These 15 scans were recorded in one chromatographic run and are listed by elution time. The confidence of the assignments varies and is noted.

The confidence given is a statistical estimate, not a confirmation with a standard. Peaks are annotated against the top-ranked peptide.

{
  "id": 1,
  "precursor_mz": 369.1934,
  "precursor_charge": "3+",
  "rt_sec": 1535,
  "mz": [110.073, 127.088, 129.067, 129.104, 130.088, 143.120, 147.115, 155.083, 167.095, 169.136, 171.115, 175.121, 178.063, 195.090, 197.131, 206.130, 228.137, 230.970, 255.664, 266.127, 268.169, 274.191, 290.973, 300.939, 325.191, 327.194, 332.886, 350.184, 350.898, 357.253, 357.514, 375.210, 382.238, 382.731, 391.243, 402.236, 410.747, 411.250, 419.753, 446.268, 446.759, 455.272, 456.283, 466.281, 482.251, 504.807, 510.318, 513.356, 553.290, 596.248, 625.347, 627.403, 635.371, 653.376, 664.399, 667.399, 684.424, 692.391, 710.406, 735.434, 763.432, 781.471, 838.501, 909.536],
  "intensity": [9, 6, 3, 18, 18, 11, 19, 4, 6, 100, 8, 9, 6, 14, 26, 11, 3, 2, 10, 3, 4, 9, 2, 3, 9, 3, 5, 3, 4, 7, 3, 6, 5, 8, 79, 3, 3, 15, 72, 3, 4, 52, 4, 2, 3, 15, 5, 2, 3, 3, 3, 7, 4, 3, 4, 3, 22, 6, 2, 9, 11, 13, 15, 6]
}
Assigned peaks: 175.12 [y1], 274.19 [y2], 411.25 [y3], 206.13 [y3++], 510.32 [y4], 255.66 [y4++], 625.35 [y5], 350.18 [y9+++], 195.09 [b2], 266.13 [b3], 596.25 [b6], 167.10 [a2], 110.07 [H immonium]
Best match: GHANTDVHVR, probability 0.90

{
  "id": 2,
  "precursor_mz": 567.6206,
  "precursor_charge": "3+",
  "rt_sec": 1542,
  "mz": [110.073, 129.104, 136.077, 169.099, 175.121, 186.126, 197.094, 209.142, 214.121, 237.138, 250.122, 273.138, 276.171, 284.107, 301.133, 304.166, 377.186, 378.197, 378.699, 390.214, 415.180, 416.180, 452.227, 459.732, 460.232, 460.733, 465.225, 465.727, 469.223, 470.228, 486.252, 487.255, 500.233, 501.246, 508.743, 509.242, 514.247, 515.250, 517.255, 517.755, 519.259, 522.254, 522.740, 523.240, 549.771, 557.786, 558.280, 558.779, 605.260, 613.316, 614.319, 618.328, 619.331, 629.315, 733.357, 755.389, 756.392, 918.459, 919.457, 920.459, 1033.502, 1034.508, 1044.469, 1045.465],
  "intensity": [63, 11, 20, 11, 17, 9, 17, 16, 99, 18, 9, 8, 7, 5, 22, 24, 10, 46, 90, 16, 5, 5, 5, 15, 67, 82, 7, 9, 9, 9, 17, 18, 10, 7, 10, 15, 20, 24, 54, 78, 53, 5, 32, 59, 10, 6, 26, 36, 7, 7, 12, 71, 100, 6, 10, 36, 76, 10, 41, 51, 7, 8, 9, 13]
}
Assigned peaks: 175.12 [y1], 304.17 [y2], 605.26 [y5], 733.36 [y6], 237.14 [b2], 452.23 [b4], 377.19 [b7++], 209.14 [a2], 110.07 [H immonium]
Best match: HVQSETATIKDADER as its M+1 isotope, probability 0.65

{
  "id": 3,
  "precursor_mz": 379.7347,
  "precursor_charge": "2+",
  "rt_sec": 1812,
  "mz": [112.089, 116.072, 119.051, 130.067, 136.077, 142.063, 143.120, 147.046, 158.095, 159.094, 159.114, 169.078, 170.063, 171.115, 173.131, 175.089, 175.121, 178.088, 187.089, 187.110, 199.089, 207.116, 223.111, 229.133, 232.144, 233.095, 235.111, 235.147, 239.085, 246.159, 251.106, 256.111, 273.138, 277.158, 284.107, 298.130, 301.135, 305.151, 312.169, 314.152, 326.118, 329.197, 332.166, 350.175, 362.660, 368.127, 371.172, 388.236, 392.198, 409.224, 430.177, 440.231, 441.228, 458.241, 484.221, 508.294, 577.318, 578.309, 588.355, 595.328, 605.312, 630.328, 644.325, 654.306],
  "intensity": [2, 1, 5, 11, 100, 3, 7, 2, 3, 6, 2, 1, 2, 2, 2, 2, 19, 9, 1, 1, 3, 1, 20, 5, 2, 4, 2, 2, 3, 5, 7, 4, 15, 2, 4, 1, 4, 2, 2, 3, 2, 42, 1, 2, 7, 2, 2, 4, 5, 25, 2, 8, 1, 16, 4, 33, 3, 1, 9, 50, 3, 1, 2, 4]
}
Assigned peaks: 175.12 [y1], 246.16 [y2], 388.24 [y4], 588.36 [y6], 171.12 [b2], 158.10 [y1-NH3], 229.13 [y2-NH3], 143.12 [a2], 112.09 [R-NH3 immonium]
Best match: AVSIAAAR, probability 0.35

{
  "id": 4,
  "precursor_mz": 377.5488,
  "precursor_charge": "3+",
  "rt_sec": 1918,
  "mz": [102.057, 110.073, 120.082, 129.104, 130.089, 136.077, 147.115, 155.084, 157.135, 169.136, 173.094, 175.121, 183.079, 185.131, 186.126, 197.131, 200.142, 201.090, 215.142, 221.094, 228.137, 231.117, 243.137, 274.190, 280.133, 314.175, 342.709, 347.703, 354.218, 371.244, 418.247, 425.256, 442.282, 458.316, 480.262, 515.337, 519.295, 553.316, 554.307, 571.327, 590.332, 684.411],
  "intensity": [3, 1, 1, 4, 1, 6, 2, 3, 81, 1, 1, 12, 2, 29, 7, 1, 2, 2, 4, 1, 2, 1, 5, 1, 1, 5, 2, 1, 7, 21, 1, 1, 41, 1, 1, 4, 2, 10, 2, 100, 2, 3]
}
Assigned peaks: 147.12 [y1], 418.25 [y3], 519.30 [y4], 590.33 [y5], 201.09 [b2], 314.18 [b3], 129.10 [y1-H2O], 130.09 [y1-NH3], 183.08 [b2-H2O], 102.06 [a1], 173.09 [a2]
Best match: EALNLATN[Deamidated]RK, probability 0.80 or EALNLATNR[Deamidated]K, probability 0.05

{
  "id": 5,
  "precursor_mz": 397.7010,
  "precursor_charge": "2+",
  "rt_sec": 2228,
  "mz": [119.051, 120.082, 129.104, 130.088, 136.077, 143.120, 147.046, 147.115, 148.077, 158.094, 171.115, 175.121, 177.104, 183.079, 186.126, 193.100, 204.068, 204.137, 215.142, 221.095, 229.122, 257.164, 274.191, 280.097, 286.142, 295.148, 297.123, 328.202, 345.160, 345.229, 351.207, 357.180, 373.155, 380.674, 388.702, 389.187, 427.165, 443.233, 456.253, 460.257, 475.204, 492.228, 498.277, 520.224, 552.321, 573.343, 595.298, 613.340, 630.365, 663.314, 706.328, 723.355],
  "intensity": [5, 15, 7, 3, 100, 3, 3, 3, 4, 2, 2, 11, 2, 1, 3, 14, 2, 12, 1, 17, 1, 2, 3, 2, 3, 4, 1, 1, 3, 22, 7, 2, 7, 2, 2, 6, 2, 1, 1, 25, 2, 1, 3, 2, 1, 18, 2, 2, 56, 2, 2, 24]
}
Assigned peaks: 147.12 [y1], 204.14 [y2], 351.21 [y3], 498.28 [y4], 723.36 [y6], 183.08 [b2], 297.12 [b3], 129.10 [y1-H2O], 130.09 [y1-NH3], 186.13 [y2-H2O], 595.30 [y5-NH3], 706.33 [y6-NH3], 280.10 [b3-NH3], 427.17 [b4-NH3], 389.19 [prec-NH3++], 120.08 [F immonium]
Best match: AQ[Ammonia-loss]NFFGK, probability 0.45 or AQN[Ammonia-loss]FFGK, probability 0.30

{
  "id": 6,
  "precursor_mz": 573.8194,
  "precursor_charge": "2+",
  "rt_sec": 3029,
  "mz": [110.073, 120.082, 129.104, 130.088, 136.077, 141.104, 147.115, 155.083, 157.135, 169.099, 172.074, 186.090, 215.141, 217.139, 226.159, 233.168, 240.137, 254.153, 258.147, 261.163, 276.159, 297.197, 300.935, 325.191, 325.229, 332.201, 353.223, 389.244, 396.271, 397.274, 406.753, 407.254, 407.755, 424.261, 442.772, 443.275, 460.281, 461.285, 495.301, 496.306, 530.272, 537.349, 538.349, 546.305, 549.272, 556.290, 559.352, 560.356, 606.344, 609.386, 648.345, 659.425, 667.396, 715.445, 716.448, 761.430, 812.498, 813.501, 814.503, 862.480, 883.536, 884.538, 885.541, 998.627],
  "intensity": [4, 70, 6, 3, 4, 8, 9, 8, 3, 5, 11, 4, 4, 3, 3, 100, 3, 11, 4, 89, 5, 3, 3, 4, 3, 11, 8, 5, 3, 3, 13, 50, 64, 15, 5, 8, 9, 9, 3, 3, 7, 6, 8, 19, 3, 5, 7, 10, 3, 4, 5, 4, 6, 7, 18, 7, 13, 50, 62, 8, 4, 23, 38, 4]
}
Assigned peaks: 147.12 [y1], 549.27 [y4], 648.35 [y5], 761.43 [y6], 862.48 [y7], 172.07 [b2], 129.10 [y1-H2O], 130.09 [y1-NH3]
Best match: GNLTLVDTWK, probability 0.80

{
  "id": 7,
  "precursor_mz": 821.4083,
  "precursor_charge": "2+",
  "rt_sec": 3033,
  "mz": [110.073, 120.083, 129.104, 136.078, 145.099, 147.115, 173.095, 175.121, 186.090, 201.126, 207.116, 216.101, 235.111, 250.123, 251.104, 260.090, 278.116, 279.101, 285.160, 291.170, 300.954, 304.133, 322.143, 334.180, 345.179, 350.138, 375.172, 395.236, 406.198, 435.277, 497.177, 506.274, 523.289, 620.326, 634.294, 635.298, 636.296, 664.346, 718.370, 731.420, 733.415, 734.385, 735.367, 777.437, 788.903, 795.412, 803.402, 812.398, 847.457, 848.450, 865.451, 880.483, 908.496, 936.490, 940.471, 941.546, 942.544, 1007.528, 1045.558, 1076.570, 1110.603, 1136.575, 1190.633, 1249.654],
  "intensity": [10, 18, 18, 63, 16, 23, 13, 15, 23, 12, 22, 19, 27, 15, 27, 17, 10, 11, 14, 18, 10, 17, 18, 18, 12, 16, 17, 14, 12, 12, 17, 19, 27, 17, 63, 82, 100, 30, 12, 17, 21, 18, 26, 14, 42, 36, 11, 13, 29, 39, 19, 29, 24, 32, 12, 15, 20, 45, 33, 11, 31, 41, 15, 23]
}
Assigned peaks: 175.12 [y1], 435.28 [y3], 795.41 [y7], 908.50 [y8], 1045.56 [y9], 279.10 [b2], 350.14 [b3], 497.18 [b4], 251.10 [a2], 322.14 [a3], 788.90 [prec-CH4SO++], 110.07 [H immonium], 120.08 [F immonium], 136.08 [Y immonium]
Best match: DYAM[Oxidation]VHISTGDIFR as its M+1 isotope, probability 0.90

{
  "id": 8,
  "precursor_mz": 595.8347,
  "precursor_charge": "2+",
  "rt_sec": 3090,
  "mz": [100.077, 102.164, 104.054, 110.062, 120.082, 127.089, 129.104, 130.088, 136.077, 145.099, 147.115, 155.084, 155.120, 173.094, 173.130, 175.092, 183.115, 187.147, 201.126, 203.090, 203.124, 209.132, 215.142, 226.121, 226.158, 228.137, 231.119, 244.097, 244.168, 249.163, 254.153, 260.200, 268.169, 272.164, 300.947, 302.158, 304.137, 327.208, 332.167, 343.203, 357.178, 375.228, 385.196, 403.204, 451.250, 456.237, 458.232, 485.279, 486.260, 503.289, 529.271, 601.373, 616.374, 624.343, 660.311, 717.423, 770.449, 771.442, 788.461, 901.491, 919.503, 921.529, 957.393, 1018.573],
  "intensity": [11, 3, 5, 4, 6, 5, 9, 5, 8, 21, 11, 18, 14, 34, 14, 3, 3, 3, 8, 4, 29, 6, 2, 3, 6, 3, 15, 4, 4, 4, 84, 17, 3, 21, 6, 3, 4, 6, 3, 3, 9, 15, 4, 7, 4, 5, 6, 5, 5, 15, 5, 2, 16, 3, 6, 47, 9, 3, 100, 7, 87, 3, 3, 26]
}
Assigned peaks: 147.12 [y1], 260.20 [y2], 375.23 [y3], 503.29 [y4], 616.37 [y5], 717.42 [y6], 788.46 [y7], 919.50 [y8], 1018.57 [y9], 173.09 [b2], 272.16 [b3], 403.20 [b4], 129.10 [y1-H2O], 130.09 [y1-NH3], 485.28 [y4-H2O], 486.26 [y4-NH3], 770.45 [y7-H2O], 901.49 [y8-H2O], 451.25 [y8-H2O++], 155.08 [b2-H2O], 254.15 [b3-H2O], 385.20 [b4-H2O], 456.24 [b5-H2O], 145.10 [a2], 244.17 [a3], 173.13 [internal-TV-CO], 183.12 [internal-TV-H2O], 187.15 [internal-TL-CO], 201.13 [internal-TV], 203.12 [internal-VM-CO], 215.14 [internal-TL], 231.12 [internal-VM], 244.10 [internal-QN[Deamidated]], 302.16 [internal-VMA], 304.14 [internal-MAT], 332.17 [internal-TVM], 343.20 [internal-TLQ], 458.23 [internal-TLQN[Deamidated]], 104.05 [M immonium]
Best match: ATVMATLQN[Deamidated]LK, probability 0.99

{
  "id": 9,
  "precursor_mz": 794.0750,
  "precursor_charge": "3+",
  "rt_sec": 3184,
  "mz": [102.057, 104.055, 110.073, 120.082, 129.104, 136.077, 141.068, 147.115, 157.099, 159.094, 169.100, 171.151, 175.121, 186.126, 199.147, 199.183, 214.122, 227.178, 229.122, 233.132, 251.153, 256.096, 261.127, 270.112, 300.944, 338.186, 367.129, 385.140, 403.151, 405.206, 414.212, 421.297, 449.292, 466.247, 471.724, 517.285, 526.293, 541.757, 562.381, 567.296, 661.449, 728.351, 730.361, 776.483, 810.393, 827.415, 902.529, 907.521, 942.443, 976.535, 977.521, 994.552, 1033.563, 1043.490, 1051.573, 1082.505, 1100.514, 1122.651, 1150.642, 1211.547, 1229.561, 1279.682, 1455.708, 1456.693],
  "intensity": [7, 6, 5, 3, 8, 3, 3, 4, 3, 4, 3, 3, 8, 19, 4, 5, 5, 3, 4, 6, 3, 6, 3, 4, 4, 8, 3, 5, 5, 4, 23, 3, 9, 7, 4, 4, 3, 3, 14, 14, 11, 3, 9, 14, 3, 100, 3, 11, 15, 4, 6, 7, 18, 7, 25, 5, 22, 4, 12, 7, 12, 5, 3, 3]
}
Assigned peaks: 175.12 [y1], 338.19 [y2], 466.25 [y3], 567.30 [y4], 730.36 [y5], 827.42 [y6], 414.21 [y6++], 942.44 [y7], 471.72 [y7++], 1043.49 [y8], 1100.51 [y9], 1229.56 [y10], 199.15 [b2], 449.29 [b4], 562.38 [b5], 661.45 [b6], 776.48 [b7], 907.52 [b8], 994.55 [b9], 1051.57 [b10], 526.29 [b10++], 1150.64 [b11], 1279.68 [b12], 810.39 [y6-NH3], 405.21 [y6-H2O++], 1082.51 [y9-H2O], 541.76 [y9-H2O++], 1211.55 [y10-H2O], 976.54 [b9-H2O], 1033.56 [b10-H2O], 517.29 [b10-H2O++], 171.15 [a2], 421.30 [a4], 1122.65 [a11], 129.10 [internal-GV-CO], 157.10 [internal-GV], 229.12 [internal-VE], 233.13 [internal-PY-CO], 251.15 [internal-LH], 261.13 [internal-PY], 403.15 [internal-EGTD], 102.06 [E immonium], 104.06 [M immonium], 110.07 [H immonium], 136.08 [Y immonium]
Best match: VVLHLVDMSGVEGTDPYTQYR as its M+1 isotope, probability 0.99

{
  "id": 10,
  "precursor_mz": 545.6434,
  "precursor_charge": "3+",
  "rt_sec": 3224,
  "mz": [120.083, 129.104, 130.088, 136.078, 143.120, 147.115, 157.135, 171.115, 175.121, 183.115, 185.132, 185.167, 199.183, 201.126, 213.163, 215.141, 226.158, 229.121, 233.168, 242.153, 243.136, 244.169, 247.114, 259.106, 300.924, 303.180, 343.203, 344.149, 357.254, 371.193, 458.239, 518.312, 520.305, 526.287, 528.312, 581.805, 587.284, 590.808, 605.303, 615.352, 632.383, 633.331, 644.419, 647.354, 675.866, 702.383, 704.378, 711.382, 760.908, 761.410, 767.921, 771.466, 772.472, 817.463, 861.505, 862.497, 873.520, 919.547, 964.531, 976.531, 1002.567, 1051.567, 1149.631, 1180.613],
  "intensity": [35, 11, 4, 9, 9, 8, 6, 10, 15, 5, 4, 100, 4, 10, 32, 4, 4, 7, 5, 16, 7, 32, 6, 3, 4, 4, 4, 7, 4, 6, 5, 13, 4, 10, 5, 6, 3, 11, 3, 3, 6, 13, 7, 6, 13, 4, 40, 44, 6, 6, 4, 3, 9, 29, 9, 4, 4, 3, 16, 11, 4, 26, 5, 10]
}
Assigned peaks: 175.12 [y1], 518.31 [y4], 704.38 [y6], 817.46 [y7], 964.53 [y8], 1051.57 [y9], 526.29 [y9++], 1180.61 [y10], 590.81 [y10++], 647.35 [y11++], 675.87 [y12++], 711.38 [y13++], 767.92 [y14++], 213.16 [b2], 581.81 [y10-H2O++], 702.38 [y13-H2O++], 185.17 [a2], 143.12 [internal-GL-CO], 157.14 [internal-IA-CO], 171.12 [internal-GL], 185.13 [internal-IA], 215.14 [internal-LE-CO], 242.15 [internal-IAG], 243.14 [internal-LE], 120.08 [F immonium]
Best match: VIAGLESFLADNTKR as its M+1 isotope, probability 0.99

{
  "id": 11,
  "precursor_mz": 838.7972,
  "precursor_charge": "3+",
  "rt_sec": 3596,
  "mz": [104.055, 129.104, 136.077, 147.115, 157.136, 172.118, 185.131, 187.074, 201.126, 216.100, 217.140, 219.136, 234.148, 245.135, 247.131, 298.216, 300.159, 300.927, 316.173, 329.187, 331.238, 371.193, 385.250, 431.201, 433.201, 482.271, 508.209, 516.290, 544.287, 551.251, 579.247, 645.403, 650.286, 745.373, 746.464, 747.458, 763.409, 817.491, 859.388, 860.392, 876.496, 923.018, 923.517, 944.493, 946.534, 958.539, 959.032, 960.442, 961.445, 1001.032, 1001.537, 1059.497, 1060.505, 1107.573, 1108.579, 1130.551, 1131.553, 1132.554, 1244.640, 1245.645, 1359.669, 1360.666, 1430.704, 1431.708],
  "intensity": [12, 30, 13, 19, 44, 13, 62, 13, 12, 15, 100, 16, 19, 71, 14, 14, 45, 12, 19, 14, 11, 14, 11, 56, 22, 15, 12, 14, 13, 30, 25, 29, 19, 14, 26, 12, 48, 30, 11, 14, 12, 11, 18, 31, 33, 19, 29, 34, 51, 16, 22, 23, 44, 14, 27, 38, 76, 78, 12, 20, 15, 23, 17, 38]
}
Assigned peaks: 147.12 [y1], 234.15 [y2], 763.41 [y7], 876.50 [y8], 944.49 [y16++], 1001.03 [y17++], 1108.58 [y19++], 185.13 [b2], 298.22 [b3], 385.25 [b4], 129.10 [y1-H2O], 157.14 [a2], 136.08 [Y immonium], 1001.54 [y17++ isotope]
Best match: ALLSQISQDYYLNKLPFGDISK as its M+1 isotope, probability 0.90

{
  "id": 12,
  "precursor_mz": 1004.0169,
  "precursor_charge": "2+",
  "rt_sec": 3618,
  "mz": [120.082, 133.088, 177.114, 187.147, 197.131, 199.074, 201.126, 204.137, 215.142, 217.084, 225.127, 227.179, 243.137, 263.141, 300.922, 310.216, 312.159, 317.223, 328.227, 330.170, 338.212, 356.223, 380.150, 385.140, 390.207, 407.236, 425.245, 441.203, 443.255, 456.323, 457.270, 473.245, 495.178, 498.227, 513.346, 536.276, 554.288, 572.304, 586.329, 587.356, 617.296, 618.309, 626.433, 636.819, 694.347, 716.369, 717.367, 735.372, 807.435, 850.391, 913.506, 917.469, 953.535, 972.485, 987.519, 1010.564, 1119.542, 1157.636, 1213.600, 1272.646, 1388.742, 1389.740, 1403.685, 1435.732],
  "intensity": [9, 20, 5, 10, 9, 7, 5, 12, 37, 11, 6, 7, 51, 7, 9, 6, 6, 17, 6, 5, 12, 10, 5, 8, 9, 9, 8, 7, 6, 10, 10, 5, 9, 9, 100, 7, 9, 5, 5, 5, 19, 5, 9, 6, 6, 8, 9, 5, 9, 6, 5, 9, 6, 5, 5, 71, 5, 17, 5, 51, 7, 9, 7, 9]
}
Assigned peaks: nothing assigned
Best match: not identified

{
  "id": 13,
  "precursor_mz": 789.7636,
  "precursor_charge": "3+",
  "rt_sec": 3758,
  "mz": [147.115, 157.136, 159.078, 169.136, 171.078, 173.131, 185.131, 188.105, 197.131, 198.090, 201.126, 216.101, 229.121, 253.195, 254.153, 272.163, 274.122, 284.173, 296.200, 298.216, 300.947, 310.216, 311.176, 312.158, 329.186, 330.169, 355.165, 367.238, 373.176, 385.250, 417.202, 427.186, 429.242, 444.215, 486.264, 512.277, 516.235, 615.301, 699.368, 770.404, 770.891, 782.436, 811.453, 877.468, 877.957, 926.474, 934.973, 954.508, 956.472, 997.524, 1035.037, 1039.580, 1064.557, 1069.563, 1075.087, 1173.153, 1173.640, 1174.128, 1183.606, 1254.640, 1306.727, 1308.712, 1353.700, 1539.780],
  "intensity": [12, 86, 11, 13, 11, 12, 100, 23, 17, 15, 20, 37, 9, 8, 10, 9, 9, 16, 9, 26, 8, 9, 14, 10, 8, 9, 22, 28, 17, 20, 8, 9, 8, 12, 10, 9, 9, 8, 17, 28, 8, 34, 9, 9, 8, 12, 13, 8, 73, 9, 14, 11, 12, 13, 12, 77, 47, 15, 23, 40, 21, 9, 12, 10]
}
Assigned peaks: 147.12 [y1], 284.17 [y2], 699.37 [y6], 770.40 [y7], 956.47 [y9], 1069.56 [y10], 1183.61 [y11], 1254.64 [y12], 1353.70 [y13], 1539.78 [y15], 877.47 [y17++], 934.97 [y18++], 1035.04 [y20++], 185.13 [b2], 298.22 [b3], 385.25 [b4], 367.24 [b4-H2O], 157.14 [a2], 173.13 [internal-LS-CO], 201.13 [internal-LS], 229.12 [internal-LD], 312.16 [internal-LDT-H2O], 330.17 [internal-LDT], 417.20 [internal-SLDT], 429.24 [internal-LSLD]
Best match: ALLSLDTIDAVANIGEAGNMLHK as its M+1 isotope, probability 0.99

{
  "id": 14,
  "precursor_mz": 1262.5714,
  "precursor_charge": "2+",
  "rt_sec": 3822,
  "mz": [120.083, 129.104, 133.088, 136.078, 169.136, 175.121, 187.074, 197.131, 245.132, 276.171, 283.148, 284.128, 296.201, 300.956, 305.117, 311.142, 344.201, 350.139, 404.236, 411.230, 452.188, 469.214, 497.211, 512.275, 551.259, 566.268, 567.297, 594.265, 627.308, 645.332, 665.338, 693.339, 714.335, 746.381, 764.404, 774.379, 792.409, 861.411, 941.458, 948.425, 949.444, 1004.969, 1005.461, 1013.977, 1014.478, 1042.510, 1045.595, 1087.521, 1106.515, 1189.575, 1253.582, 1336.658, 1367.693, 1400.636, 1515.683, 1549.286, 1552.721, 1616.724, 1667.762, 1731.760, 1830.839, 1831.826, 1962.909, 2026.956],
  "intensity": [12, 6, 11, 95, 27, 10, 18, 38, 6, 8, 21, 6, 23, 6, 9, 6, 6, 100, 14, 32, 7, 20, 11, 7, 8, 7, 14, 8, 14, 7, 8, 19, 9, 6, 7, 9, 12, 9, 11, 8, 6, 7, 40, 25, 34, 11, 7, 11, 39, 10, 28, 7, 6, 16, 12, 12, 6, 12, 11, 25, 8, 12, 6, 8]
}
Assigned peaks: 175.12 [y1], 276.17 [y2], 404.24 [y4], 567.30 [y5], 714.34 [y6], 861.41 [y7], 1005.46 [y9], 1106.52 [y10], 1253.58 [y11], 1400.64 [y12], 1515.68 [y13], 1616.72 [y14], 1731.76 [y15], 1830.84 [y16], 2026.96 [y18], 1013.98 [y18++], 1087.52 [y19++], 187.07 [b2], 350.14 [b3], 497.21 [b4], 594.27 [b5], 693.34 [b6], 792.41 [b7], 941.46 [y9-CH4SO], 1042.51 [y10-CH4SO], 1189.58 [y11-CH4SO], 1336.66 [y12-CH4SO], 1552.72 [y14-CH4SO], 1667.76 [y15-CH4SO], 1004.97 [y18-H2O++], 469.21 [a4], 566.27 [a5], 665.34 [a6], 764.40 [a7], 169.14 [internal-PV-CO], 197.13 [internal-PV], 245.13 [internal-FP], 283.15 [internal-YF-CO], 296.20 [internal-PVV], 311.14 [internal-YF], 344.20 [internal-FPV], 411.23 [internal-PVVD], 512.28 [internal-PVVDT], 627.31 [internal-PVVDTD], 120.08 [F immonium], 136.08 [Y immonium], 1014.48 [y18++ isotope]
Best match: GEYFPVVDTDFFTGSFM[Oxidation]YGATR as its M+1 isotope, probability 0.90

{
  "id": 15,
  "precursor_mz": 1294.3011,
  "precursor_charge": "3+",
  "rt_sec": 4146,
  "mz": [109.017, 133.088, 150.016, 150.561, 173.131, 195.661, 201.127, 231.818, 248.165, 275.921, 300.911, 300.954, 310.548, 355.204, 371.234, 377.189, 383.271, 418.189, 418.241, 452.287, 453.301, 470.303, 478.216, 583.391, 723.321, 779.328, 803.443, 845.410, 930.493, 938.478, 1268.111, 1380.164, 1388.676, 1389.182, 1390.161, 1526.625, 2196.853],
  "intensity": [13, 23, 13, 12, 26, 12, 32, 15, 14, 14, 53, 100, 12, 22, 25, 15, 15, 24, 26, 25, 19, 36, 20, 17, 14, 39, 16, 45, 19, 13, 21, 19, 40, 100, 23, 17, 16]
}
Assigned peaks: 248.17 [y2], 478.22 [y4], 779.33 [y6], 1526.63 [y12], 201.13 [b2], 371.23 [b4], 470.30 [b5], 583.39 [b6], 452.29 [b5-H2O], 173.13 [a2], 355.20 [internal-PSAV], 383.27 [internal-ILGV]
Best match: SILGVIPALHGEAEFSPSAVVN[Deamidated]YFDQDLEWDDDTK as its M+2 isotope, probability 0.35 or SILGVIPALHGEAEFSPSAVVNYFDQDLEWDDDTK as its M+3 isotope, probability 0.20

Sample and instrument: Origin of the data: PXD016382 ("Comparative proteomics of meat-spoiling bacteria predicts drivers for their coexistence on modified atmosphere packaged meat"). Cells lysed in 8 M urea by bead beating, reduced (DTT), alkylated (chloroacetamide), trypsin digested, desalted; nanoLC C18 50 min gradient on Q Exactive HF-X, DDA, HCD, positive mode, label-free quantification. Conditions of this sample: material: bacterial cells; medium: meat simulation medium; time: exponential growth phase. The sample was digested using trypsin. The spectra come from Q Exactive HF-X, and fragmentation was by HCD.